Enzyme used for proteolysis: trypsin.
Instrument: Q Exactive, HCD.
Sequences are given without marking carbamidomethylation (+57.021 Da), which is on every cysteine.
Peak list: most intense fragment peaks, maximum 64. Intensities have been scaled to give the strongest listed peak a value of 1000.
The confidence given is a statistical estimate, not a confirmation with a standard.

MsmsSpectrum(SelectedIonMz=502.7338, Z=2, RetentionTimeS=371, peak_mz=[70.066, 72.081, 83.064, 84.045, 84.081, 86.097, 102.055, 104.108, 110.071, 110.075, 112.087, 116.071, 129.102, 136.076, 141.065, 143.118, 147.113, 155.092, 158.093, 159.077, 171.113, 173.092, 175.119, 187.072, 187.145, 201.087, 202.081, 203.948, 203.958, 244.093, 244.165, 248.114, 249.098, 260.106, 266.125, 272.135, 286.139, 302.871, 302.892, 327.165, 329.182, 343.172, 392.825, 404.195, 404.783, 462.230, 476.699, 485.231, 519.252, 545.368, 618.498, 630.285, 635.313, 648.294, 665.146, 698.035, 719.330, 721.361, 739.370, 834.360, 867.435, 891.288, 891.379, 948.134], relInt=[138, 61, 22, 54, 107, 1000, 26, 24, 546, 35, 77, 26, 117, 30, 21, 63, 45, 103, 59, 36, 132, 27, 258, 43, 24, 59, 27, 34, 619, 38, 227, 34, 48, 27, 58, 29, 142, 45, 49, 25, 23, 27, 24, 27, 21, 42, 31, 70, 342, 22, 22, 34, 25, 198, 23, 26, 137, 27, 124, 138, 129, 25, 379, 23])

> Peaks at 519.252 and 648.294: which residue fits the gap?
gap=129.042; residue=glutamate (E); residue mass=129.043

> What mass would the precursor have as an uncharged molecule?
The value is 1003.453 Da, the product of (m/z − 1.00728) and 2.

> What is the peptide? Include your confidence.
IGDAEGSAER
Match probability: 0.99

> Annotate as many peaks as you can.
84.045 is E-H2O immonium | 86.097 is L/I immonium | 102.055 is E immonium | 112.087 is R-NH3 immonium | 141.065 is int. SA-H2O | 143.118 is a2 | 158.093 is y1-NH3 | 159.077 is int. SA | 171.113 is b2 | 173.092 is int. AE-CO | 175.119 is y1 | 187.072 is int. DA | 201.087 is int. AE | 244.093 is int. GDA | 286.139 is b3 | 462.230 is y4 | 519.252 is y5 | 648.294 is y6 | 719.330 is y7 | 834.360 is y8 | 891.379 is y9